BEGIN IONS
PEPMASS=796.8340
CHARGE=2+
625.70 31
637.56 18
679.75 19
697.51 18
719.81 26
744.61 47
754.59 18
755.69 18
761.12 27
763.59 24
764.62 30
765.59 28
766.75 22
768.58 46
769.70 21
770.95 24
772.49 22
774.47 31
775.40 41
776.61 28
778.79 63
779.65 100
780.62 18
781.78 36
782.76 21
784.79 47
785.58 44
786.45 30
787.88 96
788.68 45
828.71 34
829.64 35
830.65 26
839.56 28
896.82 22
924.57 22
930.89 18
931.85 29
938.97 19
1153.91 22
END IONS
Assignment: HESDTVVAGDVMDMS [good]
Chemical formula: C63H101N17O27S2
Calculated mass: 1591.6494 Da
Explained intensity: 11%
Cleavages seen: 2 of 14
Protein: Cullin-associated NEDD8-dissociated protein 1 (SELMODRAFT_142797, D8QSE9)
Position in protein: 1216-1230
Taxon: Selaginella moellendorffii
Measured neutral mass: 1591.653 Da
Labelled peaks:
precursor-H2O++	787.88
b8	839.56
y9	924.57

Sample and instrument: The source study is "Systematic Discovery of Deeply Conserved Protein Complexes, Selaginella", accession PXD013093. The biological material was derived from Selaginella moellendorffii. Sample conditions: run type: fraction series; material: green tissue; extract: native protein extract, size exclusion chromatography; fraction: SEC fraction 20. Peptides were produced with trypsin as the protease. Acquisition was done on Orbitrap Fusion Lumos. The fragment scans are low resolution (about ±0.5 m/z).